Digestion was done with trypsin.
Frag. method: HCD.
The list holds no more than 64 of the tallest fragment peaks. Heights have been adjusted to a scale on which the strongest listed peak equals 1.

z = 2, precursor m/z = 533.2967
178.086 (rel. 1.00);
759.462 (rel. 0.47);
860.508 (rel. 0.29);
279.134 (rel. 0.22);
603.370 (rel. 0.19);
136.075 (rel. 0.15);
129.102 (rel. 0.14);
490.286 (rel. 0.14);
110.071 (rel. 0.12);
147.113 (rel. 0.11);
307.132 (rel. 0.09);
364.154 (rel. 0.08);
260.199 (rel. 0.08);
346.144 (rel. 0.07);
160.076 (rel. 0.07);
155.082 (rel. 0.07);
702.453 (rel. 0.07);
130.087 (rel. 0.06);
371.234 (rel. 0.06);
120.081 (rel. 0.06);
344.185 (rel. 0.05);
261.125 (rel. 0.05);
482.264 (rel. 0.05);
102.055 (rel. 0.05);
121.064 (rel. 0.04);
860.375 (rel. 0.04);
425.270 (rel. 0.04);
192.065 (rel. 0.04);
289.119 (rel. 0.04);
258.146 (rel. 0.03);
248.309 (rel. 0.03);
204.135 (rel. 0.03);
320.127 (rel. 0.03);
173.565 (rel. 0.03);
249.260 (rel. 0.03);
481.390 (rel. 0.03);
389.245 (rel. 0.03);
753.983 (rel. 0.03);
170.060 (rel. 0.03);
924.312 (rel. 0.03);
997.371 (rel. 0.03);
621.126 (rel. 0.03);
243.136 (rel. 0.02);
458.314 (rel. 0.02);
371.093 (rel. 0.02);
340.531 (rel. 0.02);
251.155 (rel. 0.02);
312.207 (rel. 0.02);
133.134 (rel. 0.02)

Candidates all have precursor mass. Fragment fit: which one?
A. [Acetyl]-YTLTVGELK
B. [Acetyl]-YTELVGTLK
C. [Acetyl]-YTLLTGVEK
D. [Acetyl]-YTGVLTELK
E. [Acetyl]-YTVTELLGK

Answer: D, [Acetyl]-YTGVLTELK. b and y ions that find a matching peak: 6 for A, 5 for B, 4 for C, 10 for D and 5 for E.

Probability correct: 99%
Fragment assignments: 102.06 immonium E, 129.10 y1-H2O, 130.09 y1-NH3, 136.08 immonium Y, 147.11 y1, 178.09 a1, 243.14 EL internal, 258.15 TGV internal, 260.20 y2, 279.13 a2, 289.12 b2-H2O, 307.13 b2, 344.19 LTE internal, 346.14 b3-H2O, 364.15 b3, 371.23 y3-H2O, 389.25 y3, 490.29 y4, 603.37 y5, 702.45 y6, 759.46 y7, 860.51 y8